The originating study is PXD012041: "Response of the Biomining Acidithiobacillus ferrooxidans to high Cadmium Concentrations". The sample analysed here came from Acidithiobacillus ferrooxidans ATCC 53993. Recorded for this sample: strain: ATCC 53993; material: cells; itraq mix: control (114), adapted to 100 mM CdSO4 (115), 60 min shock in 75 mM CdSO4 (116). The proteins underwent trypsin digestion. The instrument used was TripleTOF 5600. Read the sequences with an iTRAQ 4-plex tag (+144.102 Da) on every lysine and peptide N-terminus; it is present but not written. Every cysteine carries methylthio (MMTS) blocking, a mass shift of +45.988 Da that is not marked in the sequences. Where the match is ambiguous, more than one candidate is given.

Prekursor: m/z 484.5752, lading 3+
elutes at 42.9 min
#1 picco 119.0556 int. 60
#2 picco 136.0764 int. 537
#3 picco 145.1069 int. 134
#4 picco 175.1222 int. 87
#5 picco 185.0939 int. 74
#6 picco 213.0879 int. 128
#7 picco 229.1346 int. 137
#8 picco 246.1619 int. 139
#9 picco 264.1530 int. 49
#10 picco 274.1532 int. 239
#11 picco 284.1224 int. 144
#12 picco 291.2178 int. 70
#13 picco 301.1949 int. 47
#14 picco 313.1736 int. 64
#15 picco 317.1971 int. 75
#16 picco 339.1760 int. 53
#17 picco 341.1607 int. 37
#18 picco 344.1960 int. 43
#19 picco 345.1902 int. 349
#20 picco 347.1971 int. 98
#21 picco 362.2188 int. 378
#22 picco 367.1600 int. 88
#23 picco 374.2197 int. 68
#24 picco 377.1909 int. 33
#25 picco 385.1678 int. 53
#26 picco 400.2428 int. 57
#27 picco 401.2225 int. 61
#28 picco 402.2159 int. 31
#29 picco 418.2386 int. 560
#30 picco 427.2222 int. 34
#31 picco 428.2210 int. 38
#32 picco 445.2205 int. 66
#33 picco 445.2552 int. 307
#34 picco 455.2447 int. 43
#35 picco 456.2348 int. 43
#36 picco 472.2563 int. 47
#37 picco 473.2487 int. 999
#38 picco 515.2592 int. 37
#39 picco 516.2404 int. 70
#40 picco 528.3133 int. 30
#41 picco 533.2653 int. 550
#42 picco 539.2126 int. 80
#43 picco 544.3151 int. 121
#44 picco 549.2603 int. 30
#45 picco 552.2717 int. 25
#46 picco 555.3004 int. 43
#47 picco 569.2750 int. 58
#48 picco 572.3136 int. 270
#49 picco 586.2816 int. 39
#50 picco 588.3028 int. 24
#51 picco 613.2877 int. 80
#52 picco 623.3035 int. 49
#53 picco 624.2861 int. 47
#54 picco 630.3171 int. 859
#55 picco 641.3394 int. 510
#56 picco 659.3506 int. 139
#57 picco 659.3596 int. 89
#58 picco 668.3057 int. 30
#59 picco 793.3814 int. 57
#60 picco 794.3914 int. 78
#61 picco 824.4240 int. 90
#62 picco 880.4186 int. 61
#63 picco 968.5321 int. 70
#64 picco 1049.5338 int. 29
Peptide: EAQVSYPDATAR (99%)
Modifications: only the fixed ones
Bonds covered: 10 of 11
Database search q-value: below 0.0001
Species: Acidithiobacillus ferrooxidans
Measured neutral mass: 1450.704 Da
Order not shown by the fragments: T10-A11
Interpreted peaks:
#1 picco 119.0556 int. 60 ?
#2 picco 136.0764 int. 537 imm Y
#3 picco 145.1069 int. 134 ?
#4 picco 175.1222 int. 87 y1
#5 picco 185.0939 int. 74 internal-PD-CO
#6 picco 213.0879 int. 128 internal-PD
#7 picco 229.1346 int. 137 ?
#8 picco 246.1619 int. 139 a1
#9 picco 264.1530 int. 49 ?
#10 picco 274.1532 int. 239 b1
#11 picco 284.1224 int. 144 internal-PDA
#12 picco 291.2178 int. 70 ?
#13 picco 301.1949 int. 47 ?
#14 picco 313.1736 int. 64 ?
#15 picco 317.1971 int. 75 a2
#16 picco 339.1760 int. 53 ?
#17 picco 341.1607 int. 37 ?
#18 picco 344.1960 int. 43 ?
#19 picco 345.1902 int. 349 b2
#20 picco 347.1971 int. 98 y3
#21 picco 362.2188 int. 378 ?
#22 picco 367.1600 int. 88 ?
#23 picco 374.2197 int. 68 ?
#24 picco 377.1909 int. 33 ?
#25 picco 385.1678 int. 53 ?
#26 picco 400.2428 int. 57 ?
#27 picco 401.2225 int. 61 ?
#28 picco 402.2159 int. 31 ?
#29 picco 418.2386 int. 560 y4
#30 picco 427.2222 int. 34 ?
#31 picco 428.2210 int. 38 ?
#32 picco 445.2205 int. 66 ?
#33 picco 445.2552 int. 307 a3
#34 picco 455.2447 int. 43 b3-H2O
#35 picco 456.2348 int. 43 ?
#36 picco 472.2563 int. 47 ?
#37 picco 473.2487 int. 999 b3
#38 picco 515.2592 int. 37 y5-H2O
#39 picco 516.2404 int. 70 y5-NH3
#40 picco 528.3133 int. 30 ?
#41 picco 533.2653 int. 550 y5
#42 picco 539.2126 int. 80 ?
#43 picco 544.3151 int. 121 ?
#44 picco 549.2603 int. 30 ?
#45 picco 552.2717 int. 25 ?
#46 picco 555.3004 int. 43 b4-NH3
#47 picco 569.2750 int. 58 ?
#48 picco 572.3136 int. 270 b4
#49 picco 586.2816 int. 39 ?
#50 picco 588.3028 int. 24 ?
#51 picco 613.2877 int. 80 y6-NH3
#52 picco 623.3035 int. 49 ?
#53 picco 624.2861 int. 47 ?
#54 picco 630.3171 int. 859 y6
#55 picco 641.3394 int. 510 b5-H2O
#56 picco 659.3506 int. 139 b5
#57 picco 659.3596 int. 89 ?
#58 picco 668.3057 int. 30 ?
#59 picco 793.3814 int. 57 y7
#60 picco 794.3914 int. 78 ?
#61 picco 824.4240 int. 90 ?
#62 picco 880.4186 int. 61 y8
#63 picco 968.5321 int. 70 ?
#64 picco 1049.5338 int. 29 ?